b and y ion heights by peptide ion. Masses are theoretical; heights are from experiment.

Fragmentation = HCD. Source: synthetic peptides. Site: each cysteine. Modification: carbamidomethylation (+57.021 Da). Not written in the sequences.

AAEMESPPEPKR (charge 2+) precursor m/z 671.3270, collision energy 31
[143.0815 290] b2
[175.1190 120] y1
[272.1241 450] b3
[362.2110 180] y6 2+
[400.2667 260] y3
[403.1646 80] b4
[405.7271 80] y7 2+
[470.2484 20] y8 2+
[529.3093 20] y4
[532.2072 80] b5
[535.7686 90] y9 2+
[600.2899 90] y10 2+
[619.2392 60] b6
[626.3621 180] y5
[635.8085 40] y11 2+
[723.4148 999] y6
[810.4468 659] y7
[939.4894 390] y8
[942.3873 20] b9
[1070.5299 180] y9
[1199.5725 50] y10

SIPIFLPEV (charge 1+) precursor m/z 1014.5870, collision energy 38
[118.0863 10] y1
[201.1234 270] b2
[247.1288 110] y2
[298.1761 470] b3
[344.1816 999] y3
[411.2602 130] b4
[457.2657 100] y4
[558.3286 100] b5

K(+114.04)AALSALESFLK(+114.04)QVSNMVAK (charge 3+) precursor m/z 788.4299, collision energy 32
[147.1128 470] y1
[218.1499 579] y2
[314.1823 270] b2
[317.2183 270] y3
[385.2194 410] b3
[448.2588 150] y4
[498.3035 320] b4
[559.8030 370] y9 2+
[562.3018 110] y5
[585.3355 130] b5
[616.3450 240] y10 2+
[649.3338 799] y6
[656.3726 450] b6
[689.8792 120] y11 2+
[733.3952 90] y12 2+
[748.4022 599] y7
[769.4567 340] b7
[808.4437 100] b13 2+
[876.4608 999] y8
[898.4993 280] b8
[933.4931 210] y16 2+
[958.5154 90] b16 2+
[985.5313 300] b9
[1025.5537 150] y18 2+
[1118.5986 629] y9
[1132.5997 320] b10
[1231.6827 360] y10
[1245.6837 210] b11
[1378.7511 150] y11
[1465.7832 130] y12

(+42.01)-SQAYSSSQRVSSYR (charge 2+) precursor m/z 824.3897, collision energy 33
[175.1190 569] y1
[258.1085 420] b2
[329.1456 999] b3
[338.1823 60] y2
[425.2143 70] y3
[448.2408 40] y7 2+
[491.7569 50] y8 2+
[492.2089 120] b4
[512.2463 200] y4
[535.2729 60] y9 2+
[578.7889 50] y10 2+
[579.2409 40] b5
[611.3148 160] y5
[660.3206 90] y11 2+
[695.8391 100] y12 2+
[759.8684 80] y13 2+
[1037.4647 60] b9
[1136.5331 30] b10
[1156.5706 40] y10
[1310.5972 50] b12
[1473.6605 90] b13

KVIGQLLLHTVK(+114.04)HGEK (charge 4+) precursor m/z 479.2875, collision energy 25
[147.1128 180] y1
[228.1707 90] b2
[235.6215 40] y4 2+
[263.6710 50] b5 2+
[320.2130 50] b6 2+
[341.2547 70] b3
[350.5211 130] y8 3+
[356.6905 30] y5 2+
[376.7551 30] b7 2+
[388.2158 120] y9 3+
[398.2762 80] b4
[406.2247 30] y6 2+
[425.9105 100] y10 3+
[456.7485 180] y7 2+
[463.6051 90] y11 3+
[470.2358 200] y4
[506.2913 30] y12 3+
[525.2780 749] y8 2+
[526.3348 410] b5
[527.9911 90] b13 3+
[562.9932 549] y14 3+
[581.8200 999] y9 2+
[590.0125 80] b15 3+
[596.0160 320] y15 3+
[638.3621 879] y10 2+
[639.4188 320] b6
[694.9041 589] y11 2+
[712.3737 80] y5
[752.5029 110] b7
[758.9333 90] y12 2+
[787.4441 739] y13 2+
[811.4421 40] y6
[843.9861 60] y14 2+
[865.5870 30] b8
[912.4897 140] y7

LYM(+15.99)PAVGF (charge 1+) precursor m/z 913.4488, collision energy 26
[166.0863 20] y1
[277.1547 70] b2
[322.1761 70] y3
[424.1901 280] b3
[490.2660 999] y5
[592.2800 220] b5
[637.3014 160] y6
[691.3484 410] b6
[748.3698 80] b7

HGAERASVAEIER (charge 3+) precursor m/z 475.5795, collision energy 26
[175.1190 100] y1
[195.0876 70] b2
[276.1379 30] b5 2+
[355.1725 20] b7 2+
[404.7067 40] b8 2+
[417.2456 50] y3
[440.2252 40] b9 2+
[504.7465 150] b10 2+
[515.7856 30] y9 2+
[546.2882 40] y4
[561.2885 50] b11 2+
[580.3069 30] y10 2+
[615.8255 170] y11 2+
[617.3253 70] y5
[625.8098 80] b12 2+
[644.3362 999] y12 2+
[716.3937 20] y6
[803.4258 10] y7
[874.4629 10] y8
[1008.4857 10] b10

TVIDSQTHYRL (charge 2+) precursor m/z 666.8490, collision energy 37
[132.1019 30] y1
[201.1234 749] b2
[288.2030 120] y2
[451.2664 200] y3
[452.7354 80] y7 2+
[510.2489 100] y8 2+
[566.7909 80] y9 2+
[588.3253 200] y4
[689.3729 230] y5
[817.4315 180] y6
[904.4636 749] y7
[1019.4905 999] y8
[1132.5746 799] y9

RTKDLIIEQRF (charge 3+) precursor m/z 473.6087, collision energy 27
[166.0863 20] y1
[251.1426 50] b4 2+
[258.1561 10] b2
[307.6847 290] b5 2+
[322.1874 30] y2
[346.6899 200] y5 2+
[364.2267 470] b6 2+
[386.2510 70] b3
[403.2320 30] y6 2+
[420.7687 110] b7 2+
[450.2459 360] y3
[485.2900 30] b8 2+
[501.2780 230] b4
[579.2885 769] y4
[614.3621 320] b5
[692.3726 999] y5
[727.4461 250] b6
[805.4567 90] y6
[840.5302 10] b7
[918.5407 10] y7

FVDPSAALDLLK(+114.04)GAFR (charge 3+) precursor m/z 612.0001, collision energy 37
[175.1190 180] y1
[247.1441 340] b2
[322.1874 160] y2
[346.6956 70] y5 2+
[362.1711 180] b3
[393.2245 90] y3
[403.2376 40] y6 2+
[450.2459 999] y4
[459.7796 30] y7 2+
[617.2930 60] b6
[688.3301 50] b7
[692.3839 819] y5
[736.9146 100] y13 2+
[801.4141 20] b8
[805.4679 559] y6
[916.4411 40] b9
[918.5519 470] y7
[1033.5789 879] y8
[1146.6630 539] y9
[1217.7001 450] y10
[1288.7372 230] y11
[1375.7692 210] y12